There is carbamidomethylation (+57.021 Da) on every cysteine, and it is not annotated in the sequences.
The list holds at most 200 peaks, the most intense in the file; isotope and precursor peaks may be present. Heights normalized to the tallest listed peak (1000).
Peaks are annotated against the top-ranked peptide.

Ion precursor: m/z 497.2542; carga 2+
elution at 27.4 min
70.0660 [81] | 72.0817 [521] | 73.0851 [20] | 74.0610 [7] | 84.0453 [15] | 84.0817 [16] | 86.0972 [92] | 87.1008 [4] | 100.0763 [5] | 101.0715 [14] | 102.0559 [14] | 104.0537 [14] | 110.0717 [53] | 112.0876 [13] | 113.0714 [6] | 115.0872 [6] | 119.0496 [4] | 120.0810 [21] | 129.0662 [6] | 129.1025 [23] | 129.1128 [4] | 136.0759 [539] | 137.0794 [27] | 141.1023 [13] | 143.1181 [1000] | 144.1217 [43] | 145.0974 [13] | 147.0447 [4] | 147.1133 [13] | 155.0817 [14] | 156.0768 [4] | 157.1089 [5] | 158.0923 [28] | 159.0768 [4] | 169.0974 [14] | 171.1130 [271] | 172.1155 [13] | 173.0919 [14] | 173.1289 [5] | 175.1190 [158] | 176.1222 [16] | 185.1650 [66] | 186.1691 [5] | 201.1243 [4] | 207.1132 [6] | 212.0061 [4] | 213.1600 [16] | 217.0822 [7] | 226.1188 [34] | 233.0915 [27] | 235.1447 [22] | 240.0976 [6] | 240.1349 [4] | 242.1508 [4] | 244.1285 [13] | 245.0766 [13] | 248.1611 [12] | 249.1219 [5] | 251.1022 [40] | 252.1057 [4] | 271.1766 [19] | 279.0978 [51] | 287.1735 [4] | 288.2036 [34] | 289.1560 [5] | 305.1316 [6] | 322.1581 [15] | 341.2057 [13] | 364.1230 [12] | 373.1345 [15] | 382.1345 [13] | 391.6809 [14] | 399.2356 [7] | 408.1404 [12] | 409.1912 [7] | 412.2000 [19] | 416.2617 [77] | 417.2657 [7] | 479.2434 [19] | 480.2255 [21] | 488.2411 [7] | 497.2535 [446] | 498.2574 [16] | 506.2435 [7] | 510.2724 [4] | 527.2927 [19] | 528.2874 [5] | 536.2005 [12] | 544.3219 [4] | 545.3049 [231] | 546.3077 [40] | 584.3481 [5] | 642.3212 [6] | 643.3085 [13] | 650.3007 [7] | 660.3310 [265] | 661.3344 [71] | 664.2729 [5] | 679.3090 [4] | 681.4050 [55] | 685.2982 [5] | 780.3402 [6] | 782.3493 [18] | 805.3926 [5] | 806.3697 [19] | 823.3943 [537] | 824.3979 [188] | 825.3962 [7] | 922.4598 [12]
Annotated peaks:
175.1190 y1 +R
288.2036 y2 +L
416.2617 y3 +Q
545.3049 y4 +E
660.3310 y5 +D
823.3943 y6 +Y
412.2000 y6^2
922.4598 y7 +V
171.1130 b2 +AV
157.1089 y1-H2O
158.0923 y1-NH3
271.1766 y2-NH3
399.2356 y3-NH3
527.2927 y4-H2O
642.3212 y5-H2O
643.3085 y5-NH3
322.1581 y5-NH3^2
806.3697 y6-NH3
143.1181 a2
497.2535 p^2
217.0822 internal DE-CO
242.1508 internal QL
245.0766 internal DE
251.1022 internal YD-CO
279.0978 internal YD
373.1345 internal DEQ
408.1404 internal YDE
536.2005 internal YDEQ
72.0817 Imm-V
84.0453 Imm-E-H2O
86.0972 Imm-L/I
101.0715 Imm-Q
102.0559 Imm-E
112.0876 Imm-R-NH3
129.1128 Imm-R
136.0759 Imm-Y
73.0851 Imm-V 13C
87.1008 Imm-L/I 13C
137.0794 Imm-Y 13C
144.1217 a2 13C
172.1155 b2 13C
176.1222 y1 13C
252.1057 internal YD-CO 13C
417.2657 y3 13C
546.3077 y4 13C
661.3344 y5 13C
824.3979 y6 13C
825.3962 y6 13C2
Matches:
1. AVYDEQLR, probability 99%
PTMs: none
Calculated monoisotopic mass: 992.4927 Da
Backbone bonds with an ion: 7 of 7
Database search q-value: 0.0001
Source protein: DegT/DnrJ/EryC1/StrS aminotransferase (Pden_3557, A1B7Y3)

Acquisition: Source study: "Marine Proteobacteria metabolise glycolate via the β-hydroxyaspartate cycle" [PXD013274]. Organism(s): Paracoccus denitrificans PD1222. Sample details: strain: PD1222; material: cells; time: mid-exponential phase; extract: SDS lysate, tryptic peptides (SP3). Protease used: trypsin. The experiment used Q Exactive as its mass spectrometer.